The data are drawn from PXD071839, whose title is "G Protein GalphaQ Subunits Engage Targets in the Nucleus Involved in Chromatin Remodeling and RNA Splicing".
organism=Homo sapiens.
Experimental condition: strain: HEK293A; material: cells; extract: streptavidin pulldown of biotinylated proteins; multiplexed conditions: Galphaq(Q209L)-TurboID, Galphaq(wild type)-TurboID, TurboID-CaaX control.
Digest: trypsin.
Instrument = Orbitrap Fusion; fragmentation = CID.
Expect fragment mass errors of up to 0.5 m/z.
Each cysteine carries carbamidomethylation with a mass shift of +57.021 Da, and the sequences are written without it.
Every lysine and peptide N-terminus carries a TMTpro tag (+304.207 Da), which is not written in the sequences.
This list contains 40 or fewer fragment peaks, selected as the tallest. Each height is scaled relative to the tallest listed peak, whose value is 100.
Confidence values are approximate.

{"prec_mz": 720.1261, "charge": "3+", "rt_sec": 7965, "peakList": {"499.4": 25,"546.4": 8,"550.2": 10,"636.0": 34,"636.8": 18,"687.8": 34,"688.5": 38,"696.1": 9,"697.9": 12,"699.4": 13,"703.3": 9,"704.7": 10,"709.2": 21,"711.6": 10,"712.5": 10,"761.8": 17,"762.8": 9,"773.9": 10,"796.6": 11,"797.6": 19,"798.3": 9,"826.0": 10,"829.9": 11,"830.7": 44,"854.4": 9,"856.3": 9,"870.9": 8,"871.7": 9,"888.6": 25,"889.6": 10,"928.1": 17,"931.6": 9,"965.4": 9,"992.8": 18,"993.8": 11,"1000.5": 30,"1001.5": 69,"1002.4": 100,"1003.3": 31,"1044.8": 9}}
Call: LQLNDLLIKPVQR
Conf.: high
Modifications: only the fixed ones; Formula: C86[13C]14H174N22[15N]4O25; Intensity explained: 32%; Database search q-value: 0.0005; Protein match: Rho guanine nucleotide exchange factor 25 (ARHGEF25, Q86VW2); Residues: 282-294; Organism: Homo sapiens; Measured neutral mass: 2157.356 Da; Order taken from the database: L1-Q2, L3-D5, P10-Q12
Peak identities: 499.4 = y4; 931.6 = y5; 1044.8 = y6; 636.0 = y8(2+); 546.4 = b2; 888.6 = b5; 1001.5 = b6; 830.7 = b9(2+); 992.8 = b12(2+); 889.6 = b5+i